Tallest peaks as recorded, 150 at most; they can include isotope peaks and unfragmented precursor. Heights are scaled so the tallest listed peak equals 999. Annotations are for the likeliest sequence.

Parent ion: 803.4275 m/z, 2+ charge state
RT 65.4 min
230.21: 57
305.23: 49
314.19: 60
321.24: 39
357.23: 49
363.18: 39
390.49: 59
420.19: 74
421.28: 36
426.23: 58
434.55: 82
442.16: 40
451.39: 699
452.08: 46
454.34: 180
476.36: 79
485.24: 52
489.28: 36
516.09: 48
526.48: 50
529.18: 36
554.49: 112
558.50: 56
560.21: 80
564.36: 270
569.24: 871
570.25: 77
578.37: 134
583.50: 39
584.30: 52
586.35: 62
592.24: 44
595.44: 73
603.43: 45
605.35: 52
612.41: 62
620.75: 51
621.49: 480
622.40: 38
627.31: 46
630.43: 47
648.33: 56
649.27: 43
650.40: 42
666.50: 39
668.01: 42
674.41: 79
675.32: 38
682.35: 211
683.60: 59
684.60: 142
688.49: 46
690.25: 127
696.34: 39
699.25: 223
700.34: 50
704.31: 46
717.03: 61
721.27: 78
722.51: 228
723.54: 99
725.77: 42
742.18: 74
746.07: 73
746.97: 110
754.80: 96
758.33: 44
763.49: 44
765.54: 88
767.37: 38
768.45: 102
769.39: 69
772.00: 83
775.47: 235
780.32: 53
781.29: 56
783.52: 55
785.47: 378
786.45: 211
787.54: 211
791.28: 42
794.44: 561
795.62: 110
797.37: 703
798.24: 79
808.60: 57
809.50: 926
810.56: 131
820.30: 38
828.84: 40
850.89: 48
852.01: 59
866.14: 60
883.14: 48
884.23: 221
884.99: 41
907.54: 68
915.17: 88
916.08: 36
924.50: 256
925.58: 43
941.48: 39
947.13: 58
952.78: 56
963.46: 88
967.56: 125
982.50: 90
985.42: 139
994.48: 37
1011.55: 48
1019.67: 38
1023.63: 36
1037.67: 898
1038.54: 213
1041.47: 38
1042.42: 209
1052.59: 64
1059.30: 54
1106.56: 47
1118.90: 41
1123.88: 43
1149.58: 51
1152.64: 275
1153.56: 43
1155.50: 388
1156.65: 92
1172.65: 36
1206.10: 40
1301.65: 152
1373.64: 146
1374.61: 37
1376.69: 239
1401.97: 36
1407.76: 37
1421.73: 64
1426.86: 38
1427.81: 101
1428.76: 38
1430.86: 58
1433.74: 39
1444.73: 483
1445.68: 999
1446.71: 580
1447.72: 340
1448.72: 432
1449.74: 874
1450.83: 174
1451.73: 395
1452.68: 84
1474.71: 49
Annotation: 426.23: a1, 451.39: y1, 454.34: b1, 564.36: y2, 569.24: b2, 570.25: b2 iso1, 603.43: y3-H2O, 621.49: y3, 622.40: y3 iso1, 682.35: b3, 722.51: y4, 723.54: y4 iso1, 794.44: p-H2O²⁺, 797.37: b4, 798.24: b4 iso1, 809.50: y5, 810.56: y5 iso1, 884.23: b5, 907.54: y6-NH3, 924.50: y6, 925.58: y6 iso1, 985.42: b6, 1019.67: y7-H2O, 1037.67: y7, 1038.54: y7 iso1, 1042.42: b7, 1152.64: y8, 1153.56: y8 iso1, 1155.50: b8, 1156.65: b8 iso1
Likeliest peptide: (tmtpro)-C(mmts)DLDSTGLK(tmtpro)
Posterior probability: 0.99
Elemental formula: C55[13C]14H118N12[15N]4O22S2; Theoretical neutral mass: 1604.8399 Da; Precursor error: +0.3 ppm; Intensity explained: 41%; Bond coverage: 8 of 8; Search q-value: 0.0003; Protein: Protein AHNAK2 (AHNAK2, Q8IVF2); Position in protein: 5271-5279; Residues the ladder does not order: none

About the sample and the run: The specimen is from Homo sapiens. Streptavidin pull-down of biotinylated proteins, on-bead LysC/trypsin digestion, TMTpro 16-plex labelling, high-pH reversed-phase fractionation into 5 fractions; nanoLC C18 on Orbitrap Fusion Lumos, SPS-MS3 reporter quantitation. The protease here was trypsin. Recorded with CID fragmentation (instrument: Orbitrap Fusion Lumos). MS2 resolution: low (0.5 m/z tolerance).